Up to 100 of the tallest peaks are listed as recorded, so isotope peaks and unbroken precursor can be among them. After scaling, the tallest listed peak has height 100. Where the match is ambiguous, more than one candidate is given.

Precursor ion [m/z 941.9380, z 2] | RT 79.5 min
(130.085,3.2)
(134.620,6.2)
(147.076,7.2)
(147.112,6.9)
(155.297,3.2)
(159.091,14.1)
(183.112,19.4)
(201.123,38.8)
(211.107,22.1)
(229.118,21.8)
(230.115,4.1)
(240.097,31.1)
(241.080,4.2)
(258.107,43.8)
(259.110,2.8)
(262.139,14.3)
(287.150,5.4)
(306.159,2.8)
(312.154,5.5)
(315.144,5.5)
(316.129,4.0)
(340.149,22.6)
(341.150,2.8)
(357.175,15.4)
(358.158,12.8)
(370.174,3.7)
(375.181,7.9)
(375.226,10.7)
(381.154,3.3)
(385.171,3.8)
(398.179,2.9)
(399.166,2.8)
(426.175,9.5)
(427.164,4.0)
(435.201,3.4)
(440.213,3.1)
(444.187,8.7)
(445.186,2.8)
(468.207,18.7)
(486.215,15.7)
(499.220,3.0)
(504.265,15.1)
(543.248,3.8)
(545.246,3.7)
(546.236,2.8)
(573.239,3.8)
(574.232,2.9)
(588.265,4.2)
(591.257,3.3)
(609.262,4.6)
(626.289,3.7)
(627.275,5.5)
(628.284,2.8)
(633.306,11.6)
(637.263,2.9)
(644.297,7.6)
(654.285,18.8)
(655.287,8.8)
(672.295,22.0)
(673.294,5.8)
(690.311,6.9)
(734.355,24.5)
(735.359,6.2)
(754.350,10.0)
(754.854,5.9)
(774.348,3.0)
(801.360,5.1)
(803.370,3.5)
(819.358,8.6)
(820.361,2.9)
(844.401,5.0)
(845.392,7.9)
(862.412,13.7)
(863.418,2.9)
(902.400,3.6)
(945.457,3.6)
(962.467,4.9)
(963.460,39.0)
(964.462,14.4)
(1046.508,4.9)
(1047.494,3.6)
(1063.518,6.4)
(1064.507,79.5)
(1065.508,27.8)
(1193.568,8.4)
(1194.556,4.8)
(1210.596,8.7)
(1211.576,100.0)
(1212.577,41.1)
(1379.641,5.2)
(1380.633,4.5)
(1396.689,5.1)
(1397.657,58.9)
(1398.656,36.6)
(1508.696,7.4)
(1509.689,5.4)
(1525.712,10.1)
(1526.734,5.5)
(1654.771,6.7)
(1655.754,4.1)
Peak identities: 147.11 y(1), 262.14 y(2), 375.23 y(3), 504.27 y(4), 633.31 y(5), 734.36 y(6), 862.41 y(7), 963.46 y(8), 1064.51 y(9), 1211.58 y(10), 1397.66 y(11), 1525.71 y(12), 229.12 b(2), 358.16 b(3), 486.22 b(4), 672.30 b(5), 819.36 b(6), 130.09 y(1)-NH3, 844.40 y(7)-H2O, 845.39 y(7)-NH3, 945.46 y(8)-H2O, 1193.57 y(10)-H2O, 1194.56 y(10)-NH3, 1379.64 y(11)-H2O, 1508.70 y(12)-NH3, 754.35 y(12)-H2O 2+, 211.11 b(2)-H2O, 340.15 b(3)-H2O, 468.21 b(4)-H2O, 654.29 b(5)-H2O, 801.36 b(6)-H2O, 902.40 b(7)-H2O, 201.12 a(2), 644.30 a(5), 230.12 internal-TQ, 240.10 internal-EQ-H2O, 258.11 internal-EQ, 287.15 internal-QW-CO, 315.14 internal-QW, 357.18 internal-VEQ, 426.18 internal-EQW-H2O, 435.20 internal-WFT, 444.19 internal-EQW, 591.26 internal-EQWF, 159.09 W immonium, 259.11 internal-EQ 13C, 341.15 b(3)-H2O 13C, 445.19 internal-EQW 13C, 655.29 b(5)-H2O 13C, 673.29 b(5) 13C, 735.36 y(6) 13C, 754.85 y(12)-H2O 2+ 13C, 820.36 b(6) 13C, 863.42 y(7) 13C, 964.46 y(8) 13C, 1065.51 y(9) 13C, 1212.58 y(10) 13C, 1380.63 y(11)-H2O 13C, 1398.66 y(11) 13C, 1509.69 y(12)-NH3 13C
Assignment: EVEQWFTTQTEELN[+0.9840]K (secure, 99%)
PTMs: deamidation on N14; Calculated mass: 1881.8632 Da; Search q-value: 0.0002; Protein match: Keratin, type I cuticular Ha1 (KRT31, Q15323); Precursor neutral mass: 1881.861 Da; Stretches of unproven order: E1-V2

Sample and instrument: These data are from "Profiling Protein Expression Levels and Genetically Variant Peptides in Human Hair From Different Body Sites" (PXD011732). Sample source (organism): Homo sapiens. The proteins had been digested by trypsin. Spectra were acquired by HCD fragmentation; the instrument was Q Exactive.